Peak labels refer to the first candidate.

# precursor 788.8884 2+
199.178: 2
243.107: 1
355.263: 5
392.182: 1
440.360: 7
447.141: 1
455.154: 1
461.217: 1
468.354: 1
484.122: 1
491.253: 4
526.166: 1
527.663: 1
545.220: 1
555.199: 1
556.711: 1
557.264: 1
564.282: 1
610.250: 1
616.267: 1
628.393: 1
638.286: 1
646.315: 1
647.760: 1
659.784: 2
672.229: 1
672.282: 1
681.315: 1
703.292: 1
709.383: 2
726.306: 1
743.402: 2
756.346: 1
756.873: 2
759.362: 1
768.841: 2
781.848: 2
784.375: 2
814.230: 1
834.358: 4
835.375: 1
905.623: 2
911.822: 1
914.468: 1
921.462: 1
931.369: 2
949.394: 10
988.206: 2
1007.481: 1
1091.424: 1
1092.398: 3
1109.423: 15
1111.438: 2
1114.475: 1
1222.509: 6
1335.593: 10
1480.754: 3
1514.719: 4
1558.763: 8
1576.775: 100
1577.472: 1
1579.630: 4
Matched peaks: 355.263 [b3+] | 440.360 [a4+] | 468.354 [b4+] | 491.253 [y4+] | 628.393 [b5+] | 659.784 [y11-NH3++] | 703.292 [y6-NH3+] | 743.402 [b6+] | 834.358 [y7+] | 931.369 [y8-H2O+] | 949.394 [y8+] | 1091.424 [y9-H2O+] | 1092.398 [y9-NH3+] | 1109.423 [y9+] | 1222.509 [y10+] | 1335.593 [y11+] | 1576.775 [precursor+]
ID: KILIC(cam)DNNDQTSR [99%]
Mods: carbamidomethylation on C5; Elemental formula: C63H109N21O24S; Theoretical neutral mass: 1575.7675 Da; Mass error: -3.3 ppm; Backbone bonds with an ion: 6 of 12; Residues whose order the peaks leave open: K1-I2, N7-D9, Q10-R13

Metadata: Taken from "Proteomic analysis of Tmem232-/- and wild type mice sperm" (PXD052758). The specimen is from Mus musculus. Sample details: material: sperm from caudal epididymis; time: 8 weeks old; multiplexed genotypes: Tmem232 knockout and wild type. Enzymatic digestion was performed using trypsin. Acquired on timsTOF Pro. Processing: isotope clusters collapsed and converted to charge 1; other peaks left as measured.